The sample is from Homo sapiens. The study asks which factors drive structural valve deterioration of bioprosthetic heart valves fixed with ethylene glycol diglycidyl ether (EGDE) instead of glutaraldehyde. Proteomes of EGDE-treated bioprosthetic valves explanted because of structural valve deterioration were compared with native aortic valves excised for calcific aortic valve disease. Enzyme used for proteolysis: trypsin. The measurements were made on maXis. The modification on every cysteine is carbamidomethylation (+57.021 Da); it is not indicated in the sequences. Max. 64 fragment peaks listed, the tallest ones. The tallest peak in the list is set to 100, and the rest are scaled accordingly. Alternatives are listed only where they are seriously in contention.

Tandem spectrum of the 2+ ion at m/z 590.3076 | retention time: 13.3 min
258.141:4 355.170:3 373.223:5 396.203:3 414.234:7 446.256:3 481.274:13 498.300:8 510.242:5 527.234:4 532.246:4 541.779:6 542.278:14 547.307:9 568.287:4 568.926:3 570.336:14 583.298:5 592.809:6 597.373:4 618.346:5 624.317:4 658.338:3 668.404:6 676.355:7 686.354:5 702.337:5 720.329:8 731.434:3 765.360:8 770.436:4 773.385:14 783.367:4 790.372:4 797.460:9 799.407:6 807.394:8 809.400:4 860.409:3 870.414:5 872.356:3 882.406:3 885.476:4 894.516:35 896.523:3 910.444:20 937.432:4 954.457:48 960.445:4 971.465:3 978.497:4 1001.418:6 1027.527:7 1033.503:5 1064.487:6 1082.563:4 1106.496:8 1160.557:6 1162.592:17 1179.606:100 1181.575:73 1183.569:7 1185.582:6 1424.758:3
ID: PKFMETVAEK, 99%
Monoisotopic mass: 1178.6005 Da; Cleavages seen: 7 of 9; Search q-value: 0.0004; Protein match: Clusterin (CLU, P10909); Residues: 428-437; Organism: Homo sapiens; Stretches of unproven order: V7-E9
Ions assigned: p at 1179.61; y8 at 954.46; y5 at 547.31; y7 at 807.39; y6 at 676.36; y9(2+) at 541.78; b9 at 1033.50; b3 at 373.22; y9 at 1082.56; y8-NH3 at 937.43; y2-H2O at 258.14; y7-NH3 at 790.37; y4 at 446.26; y6-H2O at 658.34